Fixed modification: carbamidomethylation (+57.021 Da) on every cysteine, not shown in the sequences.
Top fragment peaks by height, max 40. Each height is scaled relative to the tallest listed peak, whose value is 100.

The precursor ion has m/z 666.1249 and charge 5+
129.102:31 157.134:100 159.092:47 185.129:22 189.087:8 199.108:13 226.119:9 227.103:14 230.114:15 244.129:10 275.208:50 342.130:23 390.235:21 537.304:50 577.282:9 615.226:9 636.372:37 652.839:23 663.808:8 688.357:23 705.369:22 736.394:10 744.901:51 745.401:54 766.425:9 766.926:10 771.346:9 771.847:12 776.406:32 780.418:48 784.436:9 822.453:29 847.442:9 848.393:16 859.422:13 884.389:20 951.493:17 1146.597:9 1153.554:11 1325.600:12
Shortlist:
  AITQGNKAPARPAPDAPEDTGDSDEWVFDKK - 0.90
Mods: none | Calculated mass: 3325.5851 Da | Species: Homo sapiens | Precursor neutral mass: 3325.588 Da | Residues whose order the peaks leave open: A1-I2, T3-A8, P9-D15, P17-E18, D19-T20, G21-D22, S23-D24
Fragment annotation:
129.102 31 y1-H2O
157.134 100 a2
159.092 47 W immonium
185.129 22 b2
189.087 8 unknown
199.108 13 internal-PE-CO
226.119 9 unknown
227.103 14 internal-PE
230.114 15 internal-TQ
244.129 10 internal-DK
275.208 50 y2
342.130 23 internal-PED
390.235 21 y3
537.304 50 y4
577.282 9 y9^2
615.226 9 internal-PEDTGD
636.372 37 y5
652.839 23 unknown
663.808 8 unknown
688.357 23 unknown
705.369 22 unknown
736.394 10 b15-NH3^2
744.901 51 b15^2
745.401 54 b15^2 iso1
766.425 9 b8-H2O
766.926 10 unknown
771.346 9 y13^2
771.847 12 y13^2 iso1
776.406 32 unknown
780.418 48 b16^2
784.436 9 b8
822.453 29 y6
847.442 9 unknown
848.393 16 y23^3
859.422 13 unknown
884.389 20 y15^2
951.493 17 y7
1146.597 9 unknown
1153.554 11 y9
1325.600 12 y11

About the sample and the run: Material from Homo sapiens was analysed. Experimental condition: clinical group: histologically normal; time: fetal; material: heart; extract: basic reversed-phase peptide fractionation; method: basic reversed-phase fractionation, LTQ Orbitrap Elite; fraction: 12. Enzyme: trypsin. Fragmented by HCD.